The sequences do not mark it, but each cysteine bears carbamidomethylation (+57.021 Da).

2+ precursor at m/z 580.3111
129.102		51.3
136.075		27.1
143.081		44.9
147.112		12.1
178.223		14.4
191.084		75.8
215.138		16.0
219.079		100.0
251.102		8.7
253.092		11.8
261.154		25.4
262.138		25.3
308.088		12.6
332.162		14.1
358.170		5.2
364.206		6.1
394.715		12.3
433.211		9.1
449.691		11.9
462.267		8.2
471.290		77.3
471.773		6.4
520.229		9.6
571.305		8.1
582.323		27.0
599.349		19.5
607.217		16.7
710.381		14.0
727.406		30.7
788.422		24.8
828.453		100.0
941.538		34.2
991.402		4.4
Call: MSITVDGAPIR, high, 90%
Modified residues: none
Formula: C49H86N14O16S
Explained intensity: 48%
Cleavages seen: 3 of 10
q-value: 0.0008
Protein: ABC-type cobalt transport system (MSMEG_6724, A0R6Z4)
Location: 1-11
Organism: Mycolicibacterium smegmatis
Neutral mass: 1158.608 Da
Identified fragments: [(727.41, "y7"), (364.21, "y7^2"), (828.45, "y8"), (941.54, "y9"), (219.08, "b2"), (332.16, "b3"), (433.21, "b4"), (710.38, "y7-17"), (462.27, "y9-18^2"), (191.08, "a2"), (571.31, "parent-18^2"), (215.14, "IT internal")]

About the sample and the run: Sample species: Mycolicibacterium smegmatis. The proteins had been digested by trypsin. Mass spectrometer Orbitrap Fusion Lumos, fragmentation HCD.